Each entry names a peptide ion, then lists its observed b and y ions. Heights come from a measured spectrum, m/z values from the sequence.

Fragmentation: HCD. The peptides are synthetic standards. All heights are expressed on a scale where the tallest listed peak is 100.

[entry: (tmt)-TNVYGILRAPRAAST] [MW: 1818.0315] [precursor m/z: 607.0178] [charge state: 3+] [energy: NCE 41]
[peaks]
120.066 = 20 y1;
207.098 = 16 y2;
331.218 = 14 b1;
445.261 = 64 b2;
471.778 = 5 y9^2;
544.329 = 100 b3;
556.830 = 5 y11^2;
573.845 = 20 b8^2;
602.326 = 27 y6;
609.364 = 7 b9^2;
638.362 = 5 y12^2;
657.890 = 5 b10^2;
673.363 = 30 y7;
687.896 = 2 y13^2;
707.393 = 18 b4;
744.918 = 9 y14^2;
764.414 = 73 b5;
850.494 = 5 b14^2;
877.498 = 18 b6;
990.582 = 5 b7

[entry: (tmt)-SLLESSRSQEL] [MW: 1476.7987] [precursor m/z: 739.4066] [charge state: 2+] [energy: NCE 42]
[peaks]
132.102 = 16 y1;
317.202 = 100 b1;
430.286 = 85 b2;
501.793 = 24 b7^2;
543.370 = 62 b3;
609.338 = 9 b9^2;
632.336 = 9 y5;
672.413 = 84 b4;
673.859 = 19 b10^2;
719.368 = 10 y6;
759.445 = 44 b5;
806.400 = 40 y7;
846.477 = 19 b6;
935.443 = 30 y8;
1048.527 = 27 y9;
1161.611 = 19 y10

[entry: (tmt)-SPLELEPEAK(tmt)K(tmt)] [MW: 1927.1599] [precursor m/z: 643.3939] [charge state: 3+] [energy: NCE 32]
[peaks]
317.202 = 35 b1;
367.270 = 1 y2^2;
376.276 = 13 y1;
402.789 = 22 y3^2;
515.837 = 100 y5^2;
527.339 = 4 b3;
580.358 = 9 y6^2;
636.900 = 18 y7^2;
656.382 = 22 b4;
701.421 = 9 y8^2;
733.534 = 2 y2;
757.963 = 4 y9^2;
769.466 = 11 b5;
776.953 = 9 b10^2;
804.571 = 3 y3;
806.490 = 56 y10^2;
898.508 = 36 b6;
933.613 = 2 y4;
1030.666 = 20 y5;
1124.604 = 5 b8;
1159.709 = 3 y6;
1272.793 = 2 y7